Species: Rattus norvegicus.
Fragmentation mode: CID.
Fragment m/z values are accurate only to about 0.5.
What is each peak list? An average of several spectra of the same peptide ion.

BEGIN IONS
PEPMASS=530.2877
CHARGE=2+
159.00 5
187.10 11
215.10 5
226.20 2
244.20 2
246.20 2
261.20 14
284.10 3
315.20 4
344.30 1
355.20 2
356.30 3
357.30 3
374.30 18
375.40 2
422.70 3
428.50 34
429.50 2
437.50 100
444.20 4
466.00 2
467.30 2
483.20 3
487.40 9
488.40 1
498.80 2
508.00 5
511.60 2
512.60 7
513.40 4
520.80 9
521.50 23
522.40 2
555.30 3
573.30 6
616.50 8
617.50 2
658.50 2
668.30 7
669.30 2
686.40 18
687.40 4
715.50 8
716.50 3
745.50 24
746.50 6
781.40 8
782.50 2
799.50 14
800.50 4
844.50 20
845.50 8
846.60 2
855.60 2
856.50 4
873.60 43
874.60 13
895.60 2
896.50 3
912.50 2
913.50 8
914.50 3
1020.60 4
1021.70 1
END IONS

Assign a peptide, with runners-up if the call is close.
SVQEEIINK
Assignment confidence: 0.99

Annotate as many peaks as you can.
y7++	437.50
y7	873.60
y7-H2O++	428.50
y6	745.50
p-H2O++	521.50
b6	686.40
y3	374.30
y2	261.20
b7	799.50
y7 isotope	874.60
b2	187.10
y4	487.40
b7-H2O	781.40
y5	616.50
b8	913.50
b6-H2O	668.30
y6 isotope	746.50
b5	573.30
b4	444.20
b3	315.20
b7 isotope	800.50
b6 isotope	687.40
y7-NH3	856.50
b8 isotope	914.50
b5-H2O	555.30
y3-H2O	356.30
b8-NH3	896.50
y7-H2O	855.60
y3 isotope	375.40
y5 isotope	617.50
y4 isotope	488.40